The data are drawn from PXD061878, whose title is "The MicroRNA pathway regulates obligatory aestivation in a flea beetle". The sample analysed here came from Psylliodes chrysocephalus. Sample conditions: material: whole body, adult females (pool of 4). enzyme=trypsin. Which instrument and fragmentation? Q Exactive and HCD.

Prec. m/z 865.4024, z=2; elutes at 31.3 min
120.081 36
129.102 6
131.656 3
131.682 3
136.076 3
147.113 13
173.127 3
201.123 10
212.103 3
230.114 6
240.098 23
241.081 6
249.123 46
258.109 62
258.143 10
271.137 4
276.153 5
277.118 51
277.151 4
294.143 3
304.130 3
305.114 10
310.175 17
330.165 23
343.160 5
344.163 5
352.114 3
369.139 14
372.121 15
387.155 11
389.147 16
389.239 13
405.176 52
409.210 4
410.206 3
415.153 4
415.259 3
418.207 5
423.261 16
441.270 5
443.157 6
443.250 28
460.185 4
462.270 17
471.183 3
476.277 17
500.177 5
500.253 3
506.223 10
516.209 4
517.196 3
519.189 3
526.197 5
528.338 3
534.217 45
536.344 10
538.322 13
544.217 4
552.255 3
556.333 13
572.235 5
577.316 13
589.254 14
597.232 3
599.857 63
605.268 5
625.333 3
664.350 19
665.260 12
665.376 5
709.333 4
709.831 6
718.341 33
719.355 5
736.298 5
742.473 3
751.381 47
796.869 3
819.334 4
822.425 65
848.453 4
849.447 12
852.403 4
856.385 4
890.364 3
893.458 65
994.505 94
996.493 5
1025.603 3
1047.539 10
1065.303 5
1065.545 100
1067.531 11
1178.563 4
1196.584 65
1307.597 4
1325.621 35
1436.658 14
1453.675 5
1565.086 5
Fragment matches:
147.113: y1 +K
276.153: y2 +E
389.239: y3 +L
476.277: y4 +S
577.316: y5 +T
664.350: y6 +S
751.381: y7 +S
822.425: y8 +A
893.458: y9 +A
994.505: y10 +T
1065.545: y11 +A
1196.584: y12 +M
1325.621: y13 +E
1453.675: y14 +Q
277.118: b2 +FE
405.176: b3 +Q
534.217: b4 +E
665.260: b5 +M
736.298: b6 +A
129.102: y1-H2O
258.143: y2-H2O
1047.539: y11-H2O
1178.563: y12-H2O
1307.597: y13-H2O
718.341: y14-H2O++
516.209: b4-H2O
517.196: b4-NH3
819.334: b7-H2O
890.364: b8-H2O
249.123: a2
506.223: a4
856.385: precursor-H2O++
173.127: int SL-CO
201.123: int SL
212.103: int AAS-H2O
230.114: int AAS
240.098: int EQ-H2O
258.109: int EQ
304.130: int MAT
330.165: int SLE
389.147: int QEM
460.185: int QEMA
120.081: Imm-F
Putative IDs: {"FEQEMATAASSTSLEK": 0.99}
Modifications: none
Formula: C72H116N18O29S
Precursor mass error: +1.5 ppm
Explained intensity: 70%
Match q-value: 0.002
Taxon: Psylliodes chrysocephalus
Measured neutral mass: 1728.790 Da
Peptide ends: one end was not made by the enzyme